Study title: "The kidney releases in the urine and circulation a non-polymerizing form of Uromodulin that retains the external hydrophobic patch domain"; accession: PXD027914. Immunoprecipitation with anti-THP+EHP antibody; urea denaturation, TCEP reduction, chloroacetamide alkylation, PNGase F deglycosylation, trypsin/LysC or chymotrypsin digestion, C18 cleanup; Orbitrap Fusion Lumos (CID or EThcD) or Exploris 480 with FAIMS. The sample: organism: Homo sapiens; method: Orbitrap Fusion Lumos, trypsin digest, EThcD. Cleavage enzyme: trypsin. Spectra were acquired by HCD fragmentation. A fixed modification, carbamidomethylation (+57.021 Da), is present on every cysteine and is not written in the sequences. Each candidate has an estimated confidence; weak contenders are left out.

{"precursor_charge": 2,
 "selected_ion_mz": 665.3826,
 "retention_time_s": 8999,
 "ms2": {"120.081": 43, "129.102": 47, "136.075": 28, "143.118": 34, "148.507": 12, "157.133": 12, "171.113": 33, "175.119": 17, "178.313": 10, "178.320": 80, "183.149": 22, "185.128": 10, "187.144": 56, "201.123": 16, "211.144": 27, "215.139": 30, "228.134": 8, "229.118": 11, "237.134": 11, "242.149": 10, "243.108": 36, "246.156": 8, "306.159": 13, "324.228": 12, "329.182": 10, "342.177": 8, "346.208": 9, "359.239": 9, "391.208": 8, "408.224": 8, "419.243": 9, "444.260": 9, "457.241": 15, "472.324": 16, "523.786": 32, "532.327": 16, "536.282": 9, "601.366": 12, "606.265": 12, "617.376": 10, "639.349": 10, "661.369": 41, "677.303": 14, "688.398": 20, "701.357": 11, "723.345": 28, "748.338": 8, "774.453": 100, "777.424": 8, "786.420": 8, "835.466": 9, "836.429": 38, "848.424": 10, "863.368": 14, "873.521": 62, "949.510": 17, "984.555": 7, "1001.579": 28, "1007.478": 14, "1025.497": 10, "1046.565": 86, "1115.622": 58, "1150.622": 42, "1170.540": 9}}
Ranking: {"TLNQVIELLMR": "99%"}
Molecular formula: C58H104N16O17S | Precursor error: +1.5 ppm | Bond coverage: 9 of 10 | Precursor neutral mass: 1328.751 Da | Order not shown by the fragments: T1-L2
Peak labels: 175.119 -> y1+, 187.144 -> a2+, 215.139 -> b2+, 306.159 -> y2+, 329.182 -> b3+, 342.177 -> int. NQV, 419.243 -> y3+, 457.241 -> b4+, 532.327 -> y4+, 661.369 -> y5+, 774.453 -> y6+, 873.521 -> y7+, 984.555 -> y8-NH3+, 1001.579 -> y8+, 1115.622 -> y9+